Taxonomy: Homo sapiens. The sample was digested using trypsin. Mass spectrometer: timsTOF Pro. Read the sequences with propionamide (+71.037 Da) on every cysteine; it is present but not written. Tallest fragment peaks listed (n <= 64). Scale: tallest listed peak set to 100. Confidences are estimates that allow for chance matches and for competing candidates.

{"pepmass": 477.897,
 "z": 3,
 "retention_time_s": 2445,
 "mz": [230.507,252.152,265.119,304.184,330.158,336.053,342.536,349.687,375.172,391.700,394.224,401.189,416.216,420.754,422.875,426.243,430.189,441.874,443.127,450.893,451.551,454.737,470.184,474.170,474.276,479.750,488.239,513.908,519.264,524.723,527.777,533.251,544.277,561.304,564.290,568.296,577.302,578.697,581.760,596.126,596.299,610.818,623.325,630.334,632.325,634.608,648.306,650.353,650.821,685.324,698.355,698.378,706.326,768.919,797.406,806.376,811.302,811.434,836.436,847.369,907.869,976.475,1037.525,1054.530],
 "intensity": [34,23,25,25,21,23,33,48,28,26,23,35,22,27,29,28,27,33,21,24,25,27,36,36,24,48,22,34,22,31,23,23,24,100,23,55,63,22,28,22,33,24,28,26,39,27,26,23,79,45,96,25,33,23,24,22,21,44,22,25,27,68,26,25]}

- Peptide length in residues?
  It contains 12 residues.

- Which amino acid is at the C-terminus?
  That is arginine (R).

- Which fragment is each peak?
  - y6++, 349.687
- internal M(+15.99)VQ, 375.172
- y8-H2O++, 454.737
- y4, 474.276
- y9-NH3++, 519.264
- y9++, 527.777
- y5-NH3, 544.277
- y5, 561.304
- y10-H2O++, 568.296
- y10++, 577.302
- y11++, 650.821
- y6, 698.355
- y7, 811.434
- y9, 1054.530

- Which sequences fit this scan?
  1) MM(+15.99)VQDLHSALDR | fairly high
2) M(+15.99)MVQDLHSALDR | very low

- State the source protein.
  Phosphatidylinositol 4-kinase alpha (PI4KA, P42356), residues 1172 to 1183.

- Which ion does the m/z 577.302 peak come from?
  Identity of m/z 577.302: y10++ - the last 10 residues (VQDLHSALDR), charge 2+.